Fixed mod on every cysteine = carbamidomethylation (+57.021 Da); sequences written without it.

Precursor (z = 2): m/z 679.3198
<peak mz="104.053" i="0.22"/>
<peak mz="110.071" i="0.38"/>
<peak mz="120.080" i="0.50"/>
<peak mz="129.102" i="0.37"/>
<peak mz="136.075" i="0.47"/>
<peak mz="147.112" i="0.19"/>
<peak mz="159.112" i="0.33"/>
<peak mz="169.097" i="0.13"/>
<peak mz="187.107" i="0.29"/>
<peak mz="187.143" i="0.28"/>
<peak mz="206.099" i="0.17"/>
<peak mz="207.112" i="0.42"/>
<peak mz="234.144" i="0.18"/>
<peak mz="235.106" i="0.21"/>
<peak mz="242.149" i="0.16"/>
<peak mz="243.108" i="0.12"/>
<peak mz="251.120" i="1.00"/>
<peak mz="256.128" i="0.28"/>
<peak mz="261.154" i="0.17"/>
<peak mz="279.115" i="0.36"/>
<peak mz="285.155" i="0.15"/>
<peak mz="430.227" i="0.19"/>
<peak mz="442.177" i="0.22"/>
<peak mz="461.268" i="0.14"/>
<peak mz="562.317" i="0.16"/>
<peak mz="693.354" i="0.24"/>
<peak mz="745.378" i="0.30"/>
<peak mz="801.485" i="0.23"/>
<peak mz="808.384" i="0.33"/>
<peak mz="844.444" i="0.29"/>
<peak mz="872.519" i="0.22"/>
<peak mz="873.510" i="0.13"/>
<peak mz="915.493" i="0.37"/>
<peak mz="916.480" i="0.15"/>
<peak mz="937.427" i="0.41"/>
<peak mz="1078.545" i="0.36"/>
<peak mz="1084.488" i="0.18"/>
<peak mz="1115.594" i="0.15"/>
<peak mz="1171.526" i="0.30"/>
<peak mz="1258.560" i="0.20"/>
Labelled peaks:
120.080  imm F
937.427  y8
129.102  y1-18
808.384  y7
159.112  a2
1171.526  y10
187.107  b2
256.128  b3-18
693.354  y6
104.053  imm M
1258.560  y11
147.112  y1
234.144  y2
1084.488  y9
562.317  y5
461.268  y4
169.097  b2-18
Proposed sequence: VSSFEDMTNLSK [99%]
Modifications: none
Explained intensity: 41%
Bonds covered: 10 of 11
Protein: Probable dual-specificity RNA methyltransferase RlmN (rlmN, A0ABN3ZBD7)
Residues: 54-65
Measured neutral mass: 1356.625 Da
Order not fixed by the main ion series: N9-L10

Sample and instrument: The sample derives from Bacillus atrophaeus ATCC 9372. The sample: strain: ATCC 9372; material: spores; extract: SDS-PAGE single band, trypsin digest. Digested with trypsin. The measurements were made on Q Exactive HF.